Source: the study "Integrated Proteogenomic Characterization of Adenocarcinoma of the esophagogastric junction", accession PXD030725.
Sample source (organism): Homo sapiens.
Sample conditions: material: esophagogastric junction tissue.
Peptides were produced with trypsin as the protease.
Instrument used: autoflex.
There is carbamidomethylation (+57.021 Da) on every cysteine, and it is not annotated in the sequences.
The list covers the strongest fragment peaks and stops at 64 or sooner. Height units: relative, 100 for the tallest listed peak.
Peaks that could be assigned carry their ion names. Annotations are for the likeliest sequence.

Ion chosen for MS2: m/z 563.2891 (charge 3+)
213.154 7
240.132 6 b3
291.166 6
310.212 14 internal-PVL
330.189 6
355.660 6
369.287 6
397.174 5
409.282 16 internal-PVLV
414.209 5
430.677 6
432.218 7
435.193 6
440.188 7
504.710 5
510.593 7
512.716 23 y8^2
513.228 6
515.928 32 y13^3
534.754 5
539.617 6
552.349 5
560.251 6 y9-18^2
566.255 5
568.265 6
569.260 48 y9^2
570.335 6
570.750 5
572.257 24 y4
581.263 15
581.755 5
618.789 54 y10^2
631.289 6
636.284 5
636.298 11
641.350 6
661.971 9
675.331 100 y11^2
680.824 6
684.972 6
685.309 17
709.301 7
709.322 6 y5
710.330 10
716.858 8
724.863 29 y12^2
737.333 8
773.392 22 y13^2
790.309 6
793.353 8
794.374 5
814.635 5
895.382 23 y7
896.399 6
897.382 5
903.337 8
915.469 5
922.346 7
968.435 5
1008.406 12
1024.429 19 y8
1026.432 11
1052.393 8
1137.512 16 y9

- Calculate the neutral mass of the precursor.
  1686.845 Da = 3 × (m/z − 1.00728).

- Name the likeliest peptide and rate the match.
  AAPVLVIEADHHMER
Confidence: confident